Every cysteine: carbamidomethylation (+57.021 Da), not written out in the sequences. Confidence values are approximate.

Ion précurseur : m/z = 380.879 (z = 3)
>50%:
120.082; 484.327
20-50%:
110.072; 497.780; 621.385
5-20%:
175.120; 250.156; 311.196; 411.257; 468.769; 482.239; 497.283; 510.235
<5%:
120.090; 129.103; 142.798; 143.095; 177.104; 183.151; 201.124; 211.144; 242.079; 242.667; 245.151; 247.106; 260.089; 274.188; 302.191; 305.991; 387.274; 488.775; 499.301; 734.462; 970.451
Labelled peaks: y1 +R (175.120); y2 +V (274.188); y3 +I (387.274); y4 +P (484.327); y4++ (242.667); y5 +H (621.385); y5++ (311.196); y6 +L (734.462); y7++ +S (411.257); y8++ +N[Deamidated] (468.769); y9++ +G (497.283); a2 (177.104); PI-CO internal (183.151); SL internal (201.124); PI internal (211.144); GN[Deamidated]S-H2O internal (242.079); GN[Deamidated]S internal (260.089); H immonium (110.072); F immonium (120.082); y9++ iso1 (497.780)
Peptide: FGN[Deamidated]SLHPIVR
Estimated probability: 0.99
Intensity explained: 85% | From protein: Olfactory receptor 51E2 (OR51E2, Q9H255) | Species: Homo sapiens | Neutral mass: 1139.615 Da

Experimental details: Material from Homo sapiens was analysed. Proteolysis was carried out with trypsin. Fragmentation by HCD.